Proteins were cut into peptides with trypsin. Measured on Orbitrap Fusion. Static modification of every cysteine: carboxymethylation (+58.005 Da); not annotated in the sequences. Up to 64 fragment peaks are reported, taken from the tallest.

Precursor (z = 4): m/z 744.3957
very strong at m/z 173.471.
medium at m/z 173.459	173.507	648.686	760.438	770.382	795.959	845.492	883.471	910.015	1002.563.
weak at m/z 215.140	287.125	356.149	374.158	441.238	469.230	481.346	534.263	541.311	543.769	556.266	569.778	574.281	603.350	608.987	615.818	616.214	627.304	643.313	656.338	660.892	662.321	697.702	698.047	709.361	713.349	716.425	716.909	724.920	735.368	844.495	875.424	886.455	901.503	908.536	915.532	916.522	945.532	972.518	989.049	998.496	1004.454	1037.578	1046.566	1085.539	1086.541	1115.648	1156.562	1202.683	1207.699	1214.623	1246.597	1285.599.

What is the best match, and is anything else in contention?
RLEAADGGLDSAEVAAQLGLEHQAVVGAVK
Probability: 99%
Close rivals: none close

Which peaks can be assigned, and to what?
534.263 = b_11-H2O^2+; 541.311 = b_5; 569.778 = b_12-H2O^2+; 643.313 = b_13^2+; 656.338 = b_6; 660.892 = y_13^2+; 698.047 = y_21^3+; 713.349 = b_7; 724.920 = y_14^2+; 735.368 = b_22^3+; 760.438 = y_15^2+; 770.382 = b_8; 795.959 = y_16^2+; 845.492 = y_17^2+; 883.471 = b_9; 901.503 = y_18-NH3^2+; 908.536 = y_9; 910.015 = y_18^2+; 945.532 = y_19^2+; 989.049 = y_20^2+; 998.496 = b_10; 1037.578 = y_10; 1046.566 = y_21^2+; 1085.539 = b_11; 1156.562 = b_12; 1207.699 = y_12; 1285.599 = b_13

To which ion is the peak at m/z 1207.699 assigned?
The m/z 1207.699 peak is y_12, meaning the last 12 residues (GLEHQAVVGAVK), charge 1+.

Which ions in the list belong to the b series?
b5, b6, b7, b8, b9, b10, b11, b12, b13 and b22.

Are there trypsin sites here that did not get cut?
1 missed, following R1.

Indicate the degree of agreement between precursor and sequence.
The error is +0.6 ppm, given a calculated m/z of 744.3953.